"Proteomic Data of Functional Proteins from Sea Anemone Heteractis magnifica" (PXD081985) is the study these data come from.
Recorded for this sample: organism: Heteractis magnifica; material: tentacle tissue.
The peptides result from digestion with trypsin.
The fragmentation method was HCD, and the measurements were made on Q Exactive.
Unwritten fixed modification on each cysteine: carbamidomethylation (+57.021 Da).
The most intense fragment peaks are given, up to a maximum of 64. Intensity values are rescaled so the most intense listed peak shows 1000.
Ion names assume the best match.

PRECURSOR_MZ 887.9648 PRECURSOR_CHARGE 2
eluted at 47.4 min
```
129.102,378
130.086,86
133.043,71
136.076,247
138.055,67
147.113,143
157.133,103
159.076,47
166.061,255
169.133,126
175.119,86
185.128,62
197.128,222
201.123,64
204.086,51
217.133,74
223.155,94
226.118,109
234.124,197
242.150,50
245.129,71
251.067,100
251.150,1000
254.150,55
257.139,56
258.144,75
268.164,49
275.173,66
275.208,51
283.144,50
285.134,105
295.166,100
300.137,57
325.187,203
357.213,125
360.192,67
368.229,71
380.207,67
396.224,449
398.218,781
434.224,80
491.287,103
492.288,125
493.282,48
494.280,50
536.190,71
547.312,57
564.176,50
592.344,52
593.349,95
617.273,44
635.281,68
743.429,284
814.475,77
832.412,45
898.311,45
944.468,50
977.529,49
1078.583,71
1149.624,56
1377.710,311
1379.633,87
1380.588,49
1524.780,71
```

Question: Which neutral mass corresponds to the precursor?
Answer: First m/z − 1.00728, then × 2: 1773.915 Da.

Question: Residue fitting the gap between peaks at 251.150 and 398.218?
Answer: Spacing 147.068 -> phenylalanine (F), residue mass 147.068.

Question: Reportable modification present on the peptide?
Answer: No, none to report.

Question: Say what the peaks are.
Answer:
| m/z | ion |
|---|---|
| 129.102 | y1-H2O+ |
| 130.086 | y1-NH3+ |
| 136.076 | imm(Y) |
| 147.113 | y1+ |
| 159.076 | SA internal |
| 169.133 | PV-CO internal |
| 197.128 | PV internal |
| 201.123 | IS internal |
| 217.133 | FP-CO internal |
| 223.155 | a2+ |
| 245.129 | FP internal |
| 251.150 | b2+ |
| 257.139 | HF-CO internal |
| 258.144 | y2-H2O+ |
| 268.164 | APV internal |
| 285.134 | HF internal |
| 300.137 | PMA internal |
| 380.207 | b3-H2O+ |
| 398.218 | b3+ |
| 434.224 | y4+ |
| 547.312 | y5+ |
| 743.429 | y7+ |
| 814.475 | y8+ |
| 977.529 | y9+ |
| 1078.583 | y10+ |
| 1149.624 | y11+ |
| 1377.710 | y13+ |
| 1524.780 | y14+ |

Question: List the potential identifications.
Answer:
#1 IHFPMATYAPVISAEK, 0.99

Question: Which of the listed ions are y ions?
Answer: y1, y4, y5, y7, y8, y9, y10, y11, y13 and y14.

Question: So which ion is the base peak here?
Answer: m/z 251.150 is identified as b2+, representing the first 2 residues (IH), charge 1+.